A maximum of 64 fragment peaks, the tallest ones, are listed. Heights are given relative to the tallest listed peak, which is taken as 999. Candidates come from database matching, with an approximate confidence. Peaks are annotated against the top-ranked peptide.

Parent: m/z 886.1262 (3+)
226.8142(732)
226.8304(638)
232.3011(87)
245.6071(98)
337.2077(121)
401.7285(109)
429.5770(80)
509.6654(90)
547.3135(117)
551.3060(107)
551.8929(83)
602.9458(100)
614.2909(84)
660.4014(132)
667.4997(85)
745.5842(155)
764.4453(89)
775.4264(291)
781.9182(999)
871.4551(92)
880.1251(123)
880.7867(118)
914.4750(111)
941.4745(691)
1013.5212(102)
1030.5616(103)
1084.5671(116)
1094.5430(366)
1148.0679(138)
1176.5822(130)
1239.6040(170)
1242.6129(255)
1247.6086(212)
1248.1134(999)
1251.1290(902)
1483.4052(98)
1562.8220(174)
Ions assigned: 337.2077: y6++; 401.7285: y7++ +E; 1030.5616: y9 +VE; 551.3060: y10++ +A; 1562.8220: y14; 781.9182: y14++; 941.4745: y17++ +FGD; 1148.0679: y21++; 547.3135: b3 +(tmtpro)-GAN; 660.4014: b4 +L; 775.4264: b5 +D; 1094.5430: b8 +FGD; 914.4750: y8-NH3; 1084.5671: y10-NH3; 1239.6040: b9-H2O; 880.1251: prec-H2O+++
Leading candidate: (tmtpro)-GANLDFGDYGLQAVEEGRLTAR (prob. 90%)
Formula: C109[13C]7H183N31[15N]2O38
Calculated mass: 2655.3577 Da
Organism: Bdellovibrio bacteriovorus

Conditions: The sample originates from Bdellovibrio bacteriovorus HD100. The sample: strain: HD100 and K-12 MG1655; material: cell pellet; genotype: wild type; medium: Ca/HEPES buffer. Proteins were subjected to digestion with trypsin. Instrument = Orbitrap Fusion Lumos.